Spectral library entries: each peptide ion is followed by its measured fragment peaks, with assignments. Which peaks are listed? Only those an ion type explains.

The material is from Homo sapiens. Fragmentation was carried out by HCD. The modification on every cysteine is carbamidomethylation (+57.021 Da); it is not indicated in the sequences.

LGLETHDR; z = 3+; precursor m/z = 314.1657
110.072 / 6 = imm H
143.118 / 100 = a2
171.113 / 37 = b2
175.119 / 34 = y1
214.107 / 12 = y3++
215.140 / 7 = internal-LE-CO
239.114 / 4 = internal-TH
243.135 / 5 = internal-LE
253.094 / 2 = internal-HD
255.624 / 3 = y4-H2O++
264.631 / 19 = y4++
290.147 / 18 = y2
300.156 / 5 = internal-GLE
320.147 / 38 = y5-H2O++
329.152 / 11 = y5++
376.689 / 5 = y6-H2O++
385.694 / 14 = y6++
405.200 / 9 = y7-H2O++
410.179 / 3 = y3-NH3
414.205 / 47 = y7++
427.206 / 31 = y3
483.185 / 2 = internal-ETHD
511.228 / 4 = y4-NH3
528.254 / 76 = y4
639.286 / 28 = y5-H2O
657.297 / 100 = y5
Probability correct: 0.99

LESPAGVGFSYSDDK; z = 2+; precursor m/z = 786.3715
120.081 / 11 = imm F
129.103 / 9 = y1-H2O
130.088 / 6 = y1-NH3
136.076 / 26 = imm Y
141.103 / 8 = internal-PA-CO
147.114 / 24 = y1
157.098 / 12 = internal-GV
169.098 / 20 = internal-PA
185.093 / 22 = internal-SP
215.140 / 65 = a2
226.120 / 24 = internal-PAG
228.137 / 7 = internal-AGV
238.120 / 10 = internal-SPA-H2O
243.135 / 65 = b2
256.130 / 20 = internal-SPA
262.141 / 10 = y2
313.151 / 23 = internal-SPAG
325.190 / 25 = internal-PAGV
330.166 / 22 = b3
464.203 / 8 = y4
621.788 / 71 = y12++
627.263 / 6 = y5
656.299 / 10 = y13-H2O++
656.798 / 11 = y13-NH3++
665.308 / 43 = y13++
714.295 / 25 = y6
861.366 / 11 = y7
900.372 / 8 = y8-H2O
918.388 / 100 = y8
1017.449 / 23 = y9
1074.476 / 71 = y10
1145.502 / 27 = y11
1242.566 / 46 = y12
1329.610 / 40 = y13
Probability correct: 0.99

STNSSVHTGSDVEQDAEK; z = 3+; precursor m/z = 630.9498
101.071 / 11 = imm Q
102.055 / 13 = imm E
110.071 / 63 = imm H
129.102 / 37 = y1-H2O
147.112 / 33 = y1
161.092 / 73 = a2
171.076 / 24 = b2-H2O
189.087 / 84 = b2
209.139 / 26 = internal-VH-CO
216.098 / 9 = internal-TN
237.133 / 26 = internal-VH
258.144 / 15 = y2-H2O
347.190 / 32 = y3
462.217 / 26 = y4
590.283 / 12 = y5
649.280 / 11 = y12-H2O++
658.288 / 61 = y12++
707.813 / 9 = y13++
719.315 / 37 = y6
751.333 / 21 = y14++
785.849 / 23 = y15-H2O++
794.856 / 42 = y15++
818.376 / 14 = y7
842.867 / 23 = y16-H2O++
843.363 / 74 = y16-NH3++
851.876 / 100 = y16++
1020.454 / 10 = y9
1077.465 / 14 = y10
1178.502 / 41 = y11
Probability correct: 0.99